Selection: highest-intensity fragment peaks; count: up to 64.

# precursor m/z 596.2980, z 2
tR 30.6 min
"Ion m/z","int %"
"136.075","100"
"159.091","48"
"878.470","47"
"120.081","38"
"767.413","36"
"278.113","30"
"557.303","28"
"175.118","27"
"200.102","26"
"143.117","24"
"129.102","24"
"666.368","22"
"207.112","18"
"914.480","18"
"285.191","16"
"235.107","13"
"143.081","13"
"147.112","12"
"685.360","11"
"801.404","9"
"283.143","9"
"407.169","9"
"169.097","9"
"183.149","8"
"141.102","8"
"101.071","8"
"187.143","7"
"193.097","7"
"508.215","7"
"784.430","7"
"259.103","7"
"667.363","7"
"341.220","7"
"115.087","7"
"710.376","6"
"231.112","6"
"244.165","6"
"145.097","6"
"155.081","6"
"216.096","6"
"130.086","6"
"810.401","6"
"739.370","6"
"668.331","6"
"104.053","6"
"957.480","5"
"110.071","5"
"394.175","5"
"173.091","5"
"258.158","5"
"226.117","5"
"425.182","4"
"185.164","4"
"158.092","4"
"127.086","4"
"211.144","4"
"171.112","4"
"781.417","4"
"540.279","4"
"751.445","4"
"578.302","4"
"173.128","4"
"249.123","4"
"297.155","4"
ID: [+43.0058]-AYFTAPSHVR
Confidence: 0.35
Lower-ranked matches: anything else (0.65)
Observed mass: 1190.581 Da
Ion assignments:
175.118,y1 +R
666.368,y6
767.413,y7 +T
914.480,y8 +F
278.113,b2 +[+43.0058]-AY
425.182,b3 +F
158.092,y1-17
578.302,y5-17
407.169,b3-18
508.215,b4-18
110.071,imm H
120.081,imm F
136.075,imm Y

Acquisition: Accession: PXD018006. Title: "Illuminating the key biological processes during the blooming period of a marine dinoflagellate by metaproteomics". Origin (species): Prorocentrum donghaiense. Experimental condition: material: cells (field phytoplankton); setting: coastal sea, dinoflagellate bloom area; extract: tryptic peptides, high-pH reversed-phase fraction. Protein digestion was performed with trypsin. Acquisition: HCD on Q Exactive HF.